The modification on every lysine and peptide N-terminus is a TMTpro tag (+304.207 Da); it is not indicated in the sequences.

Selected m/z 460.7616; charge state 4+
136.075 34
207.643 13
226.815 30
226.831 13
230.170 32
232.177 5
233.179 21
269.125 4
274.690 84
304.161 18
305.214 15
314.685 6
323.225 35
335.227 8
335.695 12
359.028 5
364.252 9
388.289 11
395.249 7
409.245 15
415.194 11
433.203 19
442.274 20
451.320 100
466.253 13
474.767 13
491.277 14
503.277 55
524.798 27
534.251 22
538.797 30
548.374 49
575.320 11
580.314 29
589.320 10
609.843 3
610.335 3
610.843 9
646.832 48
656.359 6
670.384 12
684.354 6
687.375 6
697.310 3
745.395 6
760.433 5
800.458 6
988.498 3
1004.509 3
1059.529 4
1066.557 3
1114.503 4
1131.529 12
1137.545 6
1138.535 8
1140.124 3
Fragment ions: 451.320 (y1 +K), 548.374 (y2 +P), 274.690 (y2 2+), 409.245 (b4 2+), 474.767 (b5 2+ +M), 503.277 (b6 2+ +G), 538.797 (b7 2+ +A), 589.320 (b8 2+ +T), 646.832 (b9 2+ +D), 687.375 (b3-NH3), 800.458 (b4-NH3), 466.253 (b5-NH3 2+), 580.314 (b8-H2O 2+), 305.214 (whole tag)
Candidate: NREIMGATDPK
Reliability: 99%
Alternative assignments: none
Mods: only the fixed ones | Formula: C66[13C]14H136N18[15N]4O24S | Share of listed intensity explained: 49% | Backbone bonds with an ion: 7 of 10 | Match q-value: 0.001 | Source protein: Nucleoside diphosphate kinase (ndk, Q6MGU4) | Precursor neutral mass: 1839.017 Da | Order not shown by the fragments: N1-I4

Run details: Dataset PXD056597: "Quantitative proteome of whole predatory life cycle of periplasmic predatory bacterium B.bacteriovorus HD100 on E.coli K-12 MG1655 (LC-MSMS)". Material from Bdellovibrio bacteriovorus HD100 was analysed. Sample details: strain: HD100 and K-12 MG1655; material: cell pellet; genotype: wild type; medium: Ca/HEPES buffer. Proteins were digested with trypsin. MS/MS acquired on Orbitrap Fusion Lumos.